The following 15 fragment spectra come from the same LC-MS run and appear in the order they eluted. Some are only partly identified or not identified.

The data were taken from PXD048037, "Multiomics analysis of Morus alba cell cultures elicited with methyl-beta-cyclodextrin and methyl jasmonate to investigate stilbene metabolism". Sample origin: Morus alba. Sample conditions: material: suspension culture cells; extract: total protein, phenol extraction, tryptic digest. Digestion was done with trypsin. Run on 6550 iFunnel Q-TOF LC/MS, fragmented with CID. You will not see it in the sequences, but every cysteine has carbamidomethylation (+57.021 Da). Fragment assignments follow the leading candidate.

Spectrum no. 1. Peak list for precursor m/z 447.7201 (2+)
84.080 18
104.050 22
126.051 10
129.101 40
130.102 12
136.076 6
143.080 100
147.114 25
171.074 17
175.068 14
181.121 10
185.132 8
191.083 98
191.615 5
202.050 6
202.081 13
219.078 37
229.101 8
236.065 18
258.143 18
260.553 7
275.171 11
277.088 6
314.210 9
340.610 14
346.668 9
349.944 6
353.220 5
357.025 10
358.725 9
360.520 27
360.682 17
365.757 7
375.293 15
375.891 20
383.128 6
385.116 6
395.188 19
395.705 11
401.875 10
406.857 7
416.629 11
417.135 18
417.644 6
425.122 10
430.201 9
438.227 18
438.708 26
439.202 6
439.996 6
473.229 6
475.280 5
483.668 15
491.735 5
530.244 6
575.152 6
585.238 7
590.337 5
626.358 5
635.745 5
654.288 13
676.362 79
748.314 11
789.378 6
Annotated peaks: {"y1 +K": 147.114, "y2 +Q": 275.171, "y4 +SI": 475.280, "y6 +SN": 676.362, "b2 +SM": 219.078, "y1-H2O": 129.101, "y2-NH3": 258.143, "y7-H2O": 789.378, "a2": 191.083, "precursor-H2O 2+": 438.708, "precursor-NH3 2+": 439.202, "imm. K-NH3": 84.080}
Ranked matches:
- SMSNSIQK: possible
Observed mass: 893.426 Da

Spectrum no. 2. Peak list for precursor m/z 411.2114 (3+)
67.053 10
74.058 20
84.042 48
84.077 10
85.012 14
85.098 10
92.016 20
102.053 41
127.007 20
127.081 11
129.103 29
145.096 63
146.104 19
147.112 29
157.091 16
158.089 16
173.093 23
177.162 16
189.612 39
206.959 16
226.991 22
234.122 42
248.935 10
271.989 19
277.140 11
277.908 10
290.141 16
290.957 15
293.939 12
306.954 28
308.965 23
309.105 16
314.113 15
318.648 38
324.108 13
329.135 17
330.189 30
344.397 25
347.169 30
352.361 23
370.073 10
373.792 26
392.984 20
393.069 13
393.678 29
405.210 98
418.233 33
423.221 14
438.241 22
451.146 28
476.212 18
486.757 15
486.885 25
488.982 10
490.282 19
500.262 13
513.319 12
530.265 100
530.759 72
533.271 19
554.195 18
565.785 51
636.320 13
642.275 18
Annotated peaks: {"y2 +DR": 290.141, "y3 +K": 418.233, "y4 +D": 533.271, "y7 2+ +RPW": 486.757, "y8 2+ +S": 530.265, "y9 2+ +A": 565.785, "b2 +TA": 173.093, "y1-NH3": 158.089, "a1": 74.058, "a2": 145.096, "precursor-H2O 3+": 405.210}
Ranked matches:
- TASRPWDKDR: likely
Observed mass: 1230.612 Da

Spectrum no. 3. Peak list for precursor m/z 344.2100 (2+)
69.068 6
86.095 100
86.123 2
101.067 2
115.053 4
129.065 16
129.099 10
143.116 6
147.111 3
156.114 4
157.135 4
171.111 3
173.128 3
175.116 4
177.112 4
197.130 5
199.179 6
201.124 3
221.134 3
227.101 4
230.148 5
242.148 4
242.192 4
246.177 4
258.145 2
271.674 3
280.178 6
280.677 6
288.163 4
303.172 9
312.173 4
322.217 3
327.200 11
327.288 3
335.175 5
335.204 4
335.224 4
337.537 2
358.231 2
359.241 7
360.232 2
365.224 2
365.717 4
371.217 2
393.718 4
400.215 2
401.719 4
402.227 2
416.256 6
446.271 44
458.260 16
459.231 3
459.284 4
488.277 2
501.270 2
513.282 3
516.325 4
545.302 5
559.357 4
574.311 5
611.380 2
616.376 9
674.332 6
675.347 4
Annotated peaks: {"y1 +R": 175.116, "y3 +AI": 359.241, "y4 +S": 446.271, "y5 +I": 559.357, "y5 2+": 280.178, "y6 +G": 616.376, "b2 +AG": 129.065, "b3 +I": 242.148, "b5 +SA": 400.215, "y5-NH3 2+": 271.674, "precursor-H2O 2+": 335.204, "internal GI-CO": 143.116, "internal GI": 171.111, "internal IS-CO": 173.128, "internal IS": 201.124, "internal GIS": 258.145, "imm. L/I": 86.095}
Ranked matches:
- AGISAIR: likely
Observed mass: 686.405 Da

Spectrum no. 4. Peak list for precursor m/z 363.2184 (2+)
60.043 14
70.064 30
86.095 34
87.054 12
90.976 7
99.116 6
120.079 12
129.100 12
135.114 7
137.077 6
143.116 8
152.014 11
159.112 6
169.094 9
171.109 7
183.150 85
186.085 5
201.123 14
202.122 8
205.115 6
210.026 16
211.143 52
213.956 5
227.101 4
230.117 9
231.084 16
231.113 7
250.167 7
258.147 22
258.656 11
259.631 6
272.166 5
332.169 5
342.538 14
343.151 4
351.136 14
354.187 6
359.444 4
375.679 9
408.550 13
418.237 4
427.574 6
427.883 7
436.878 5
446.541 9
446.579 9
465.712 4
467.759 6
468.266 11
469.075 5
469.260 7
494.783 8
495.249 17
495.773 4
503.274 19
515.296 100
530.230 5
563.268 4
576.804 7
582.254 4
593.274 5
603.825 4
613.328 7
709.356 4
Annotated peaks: none made
Ranked matches: unidentified
Observed mass: 724.422 Da

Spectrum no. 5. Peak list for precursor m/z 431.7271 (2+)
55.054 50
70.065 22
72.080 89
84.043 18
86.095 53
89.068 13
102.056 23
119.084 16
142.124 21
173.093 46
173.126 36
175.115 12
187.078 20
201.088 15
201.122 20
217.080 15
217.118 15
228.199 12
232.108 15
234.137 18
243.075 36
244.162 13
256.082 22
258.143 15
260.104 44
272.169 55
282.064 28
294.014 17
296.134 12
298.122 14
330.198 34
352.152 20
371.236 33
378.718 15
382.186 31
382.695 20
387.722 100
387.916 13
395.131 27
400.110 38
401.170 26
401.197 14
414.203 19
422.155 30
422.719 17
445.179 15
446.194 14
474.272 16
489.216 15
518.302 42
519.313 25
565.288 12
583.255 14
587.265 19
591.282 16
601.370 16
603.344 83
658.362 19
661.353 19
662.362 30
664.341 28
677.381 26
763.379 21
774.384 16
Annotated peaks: {"y1 +R": 175.115, "y2 +P": 272.169, "y3 +V": 371.236, "y4 +F": 518.302, "y6 +GS": 662.362, "b2 +AE": 201.088, "b6": 591.282, "y7-NH3": 774.384, "a2": 173.093, "precursor-H2O 2+": 422.719, "imm. P": 70.065, "imm. V": 72.080, "imm. E-H2O": 84.043}
Ranked matches:
- AEGSFVPR: unlikely
Observed mass: 861.440 Da

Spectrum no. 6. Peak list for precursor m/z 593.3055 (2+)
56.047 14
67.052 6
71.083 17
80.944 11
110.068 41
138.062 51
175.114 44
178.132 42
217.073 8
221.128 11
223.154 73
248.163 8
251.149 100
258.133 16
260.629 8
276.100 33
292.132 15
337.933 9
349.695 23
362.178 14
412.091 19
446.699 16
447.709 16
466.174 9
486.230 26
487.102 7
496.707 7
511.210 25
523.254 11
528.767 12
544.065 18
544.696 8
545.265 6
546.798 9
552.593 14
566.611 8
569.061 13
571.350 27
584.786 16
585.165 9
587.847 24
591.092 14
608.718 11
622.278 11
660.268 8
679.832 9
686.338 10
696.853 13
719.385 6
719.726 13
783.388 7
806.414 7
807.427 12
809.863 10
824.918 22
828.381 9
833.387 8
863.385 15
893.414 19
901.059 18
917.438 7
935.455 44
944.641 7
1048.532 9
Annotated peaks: {"y6": 719.385, "y7 +S": 806.414, "y8 +E": 935.455, "y9 +I": 1048.532, "b2 +HI": 251.149, "y8-H2O": 917.438, "b3-H2O": 362.178, "a2": 223.154, "precursor-NH3 2+": 584.786}
Ranked matches:
- HIESTQMALR: probable
Modifications: none | Intensity explained: 24% | Protein: Uncharacterized RNA-binding protein (L484_018029, W9RRQ2) | Observed mass: 1184.596 Da

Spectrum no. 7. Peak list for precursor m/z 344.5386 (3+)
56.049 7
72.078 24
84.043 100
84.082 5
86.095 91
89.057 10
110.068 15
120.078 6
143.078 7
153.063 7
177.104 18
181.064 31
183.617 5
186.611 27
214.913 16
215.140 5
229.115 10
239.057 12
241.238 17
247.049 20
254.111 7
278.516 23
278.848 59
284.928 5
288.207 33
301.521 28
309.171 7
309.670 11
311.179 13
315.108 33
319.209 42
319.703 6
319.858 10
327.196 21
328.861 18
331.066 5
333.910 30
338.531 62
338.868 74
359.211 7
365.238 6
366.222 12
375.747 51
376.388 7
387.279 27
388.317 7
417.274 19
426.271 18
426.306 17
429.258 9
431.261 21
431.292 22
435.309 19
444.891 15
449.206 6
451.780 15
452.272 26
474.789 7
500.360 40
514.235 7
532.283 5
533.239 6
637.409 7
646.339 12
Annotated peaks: none made
Ranked matches: no reliable match
Observed mass: 1030.594 Da

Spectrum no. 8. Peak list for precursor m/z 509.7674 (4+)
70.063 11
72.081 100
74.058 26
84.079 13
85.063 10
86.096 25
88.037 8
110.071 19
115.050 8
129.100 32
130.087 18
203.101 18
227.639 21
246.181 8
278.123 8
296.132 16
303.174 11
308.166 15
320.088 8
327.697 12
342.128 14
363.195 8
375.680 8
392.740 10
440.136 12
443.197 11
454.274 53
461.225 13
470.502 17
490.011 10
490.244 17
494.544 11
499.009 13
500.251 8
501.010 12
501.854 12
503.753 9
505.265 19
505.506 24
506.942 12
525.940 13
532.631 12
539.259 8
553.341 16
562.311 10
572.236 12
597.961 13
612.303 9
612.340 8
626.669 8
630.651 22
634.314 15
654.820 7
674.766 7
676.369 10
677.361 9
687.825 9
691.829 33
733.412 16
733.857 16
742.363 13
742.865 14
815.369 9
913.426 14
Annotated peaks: none made
Ranked matches: not identified
Observed mass: 2035.040 Da

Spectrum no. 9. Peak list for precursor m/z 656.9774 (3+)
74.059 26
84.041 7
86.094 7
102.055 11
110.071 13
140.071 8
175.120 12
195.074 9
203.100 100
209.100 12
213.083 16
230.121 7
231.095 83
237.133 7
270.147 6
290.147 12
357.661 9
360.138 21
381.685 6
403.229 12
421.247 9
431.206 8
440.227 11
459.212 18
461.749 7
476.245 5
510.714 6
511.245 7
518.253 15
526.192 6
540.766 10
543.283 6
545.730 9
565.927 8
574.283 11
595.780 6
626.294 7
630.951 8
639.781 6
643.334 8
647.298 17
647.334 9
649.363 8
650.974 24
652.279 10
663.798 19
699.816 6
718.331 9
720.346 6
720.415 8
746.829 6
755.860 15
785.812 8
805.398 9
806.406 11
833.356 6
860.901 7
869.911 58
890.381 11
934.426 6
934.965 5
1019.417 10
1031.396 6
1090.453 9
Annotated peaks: none made
Ranked matches: unassigned
Observed mass: 1967.910 Da

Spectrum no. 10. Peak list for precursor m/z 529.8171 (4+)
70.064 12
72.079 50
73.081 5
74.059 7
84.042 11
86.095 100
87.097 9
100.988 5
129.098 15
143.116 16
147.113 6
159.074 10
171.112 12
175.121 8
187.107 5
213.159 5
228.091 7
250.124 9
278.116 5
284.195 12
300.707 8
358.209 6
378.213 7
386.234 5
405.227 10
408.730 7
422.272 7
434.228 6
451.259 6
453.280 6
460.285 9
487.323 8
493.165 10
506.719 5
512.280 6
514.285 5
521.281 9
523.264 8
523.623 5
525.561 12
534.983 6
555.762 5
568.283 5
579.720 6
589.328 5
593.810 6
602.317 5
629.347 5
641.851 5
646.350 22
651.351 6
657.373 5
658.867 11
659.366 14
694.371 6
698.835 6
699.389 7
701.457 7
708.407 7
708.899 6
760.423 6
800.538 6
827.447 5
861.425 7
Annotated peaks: {"y1 +K": 147.113, "y1 2+": 74.059, "y4 +LNI": 487.323, "y5 2+ +L": 300.707, "y6 +T": 701.457, "y7 +V": 800.538, "b4": 422.272, "b13 2+": 658.867, "b14 2+ +V": 708.407, "b8-NH3": 760.423, "b14-H2O 2+": 699.389, "precursor-NH3 4+": 525.561, "internal GL-CO": 143.116, "internal GL": 171.112, "internal LNKP": 453.280, "imm. P": 70.064, "imm. V": 72.079, "imm. L/I": 86.095, "imm. L/I 13C": 87.097, "b13 2+ 13C": 659.366}
Ranked matches:
- KPPVGQGLNKPAEVTLLNIK: unlikely
Observed mass: 2115.239 Da

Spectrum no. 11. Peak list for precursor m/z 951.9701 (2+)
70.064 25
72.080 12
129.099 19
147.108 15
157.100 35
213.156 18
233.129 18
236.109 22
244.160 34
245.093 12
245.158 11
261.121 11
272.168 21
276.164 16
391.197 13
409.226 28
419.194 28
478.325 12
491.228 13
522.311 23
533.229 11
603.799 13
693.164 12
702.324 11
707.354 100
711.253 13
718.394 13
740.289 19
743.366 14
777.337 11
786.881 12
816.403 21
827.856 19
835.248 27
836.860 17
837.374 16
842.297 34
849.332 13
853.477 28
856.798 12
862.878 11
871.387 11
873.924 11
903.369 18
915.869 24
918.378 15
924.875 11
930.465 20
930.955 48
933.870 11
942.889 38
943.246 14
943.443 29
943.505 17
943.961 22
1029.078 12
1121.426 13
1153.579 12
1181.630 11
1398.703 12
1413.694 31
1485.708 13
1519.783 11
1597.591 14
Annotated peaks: none made
Ranked matches: unassigned
Observed mass: 1901.926 Da

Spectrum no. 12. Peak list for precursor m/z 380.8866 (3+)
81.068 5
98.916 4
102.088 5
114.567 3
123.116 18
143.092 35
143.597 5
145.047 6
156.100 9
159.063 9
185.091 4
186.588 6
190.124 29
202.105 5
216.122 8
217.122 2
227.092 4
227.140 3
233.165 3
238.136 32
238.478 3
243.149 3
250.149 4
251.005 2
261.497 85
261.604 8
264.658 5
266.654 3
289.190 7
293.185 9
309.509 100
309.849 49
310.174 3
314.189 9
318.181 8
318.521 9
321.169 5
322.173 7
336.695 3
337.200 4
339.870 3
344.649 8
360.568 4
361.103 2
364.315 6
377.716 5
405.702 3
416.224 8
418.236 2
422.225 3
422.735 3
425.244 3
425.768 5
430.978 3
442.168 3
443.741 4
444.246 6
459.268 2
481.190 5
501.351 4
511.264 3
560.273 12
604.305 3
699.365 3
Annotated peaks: none made
Ranked matches: unidentified
Observed mass: 1139.638 Da

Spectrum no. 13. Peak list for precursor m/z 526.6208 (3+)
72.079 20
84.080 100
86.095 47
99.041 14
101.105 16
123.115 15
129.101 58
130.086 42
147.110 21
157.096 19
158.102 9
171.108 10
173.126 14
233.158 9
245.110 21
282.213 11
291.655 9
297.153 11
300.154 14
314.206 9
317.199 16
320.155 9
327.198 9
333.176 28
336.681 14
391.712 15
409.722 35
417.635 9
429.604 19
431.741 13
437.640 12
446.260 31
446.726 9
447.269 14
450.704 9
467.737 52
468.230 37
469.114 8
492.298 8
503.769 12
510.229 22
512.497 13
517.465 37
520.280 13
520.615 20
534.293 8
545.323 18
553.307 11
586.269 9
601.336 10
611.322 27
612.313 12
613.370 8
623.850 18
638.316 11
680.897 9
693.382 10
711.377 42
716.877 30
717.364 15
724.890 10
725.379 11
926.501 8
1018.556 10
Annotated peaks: none made
Ranked matches: unknown
Observed mass: 1576.841 Da

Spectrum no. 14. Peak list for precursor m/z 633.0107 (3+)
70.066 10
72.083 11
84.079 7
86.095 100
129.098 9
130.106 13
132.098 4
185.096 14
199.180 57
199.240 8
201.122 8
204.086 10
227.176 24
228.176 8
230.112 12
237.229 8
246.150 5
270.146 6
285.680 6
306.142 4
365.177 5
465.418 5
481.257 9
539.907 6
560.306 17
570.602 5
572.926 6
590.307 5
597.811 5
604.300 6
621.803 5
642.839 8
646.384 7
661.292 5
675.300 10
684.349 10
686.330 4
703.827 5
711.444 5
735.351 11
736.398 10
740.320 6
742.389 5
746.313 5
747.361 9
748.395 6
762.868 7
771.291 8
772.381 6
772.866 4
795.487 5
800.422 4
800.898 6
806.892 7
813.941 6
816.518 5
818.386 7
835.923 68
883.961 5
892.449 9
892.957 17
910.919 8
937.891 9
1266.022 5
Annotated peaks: none made
Ranked matches: no reliable match
Observed mass: 1896.010 Da

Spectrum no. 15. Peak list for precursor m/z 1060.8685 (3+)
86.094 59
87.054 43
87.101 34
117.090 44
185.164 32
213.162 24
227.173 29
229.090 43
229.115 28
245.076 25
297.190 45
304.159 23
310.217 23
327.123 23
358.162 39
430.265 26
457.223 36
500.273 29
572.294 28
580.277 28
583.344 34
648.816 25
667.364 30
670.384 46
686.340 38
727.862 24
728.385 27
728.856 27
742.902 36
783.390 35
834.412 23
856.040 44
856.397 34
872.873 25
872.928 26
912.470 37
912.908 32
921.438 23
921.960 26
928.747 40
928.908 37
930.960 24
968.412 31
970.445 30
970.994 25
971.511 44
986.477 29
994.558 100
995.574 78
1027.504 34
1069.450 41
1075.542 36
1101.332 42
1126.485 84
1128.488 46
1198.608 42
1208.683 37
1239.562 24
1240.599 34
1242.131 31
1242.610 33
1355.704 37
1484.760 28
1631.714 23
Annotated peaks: none made
Ranked matches: no confident match
Observed mass: 3179.584 Da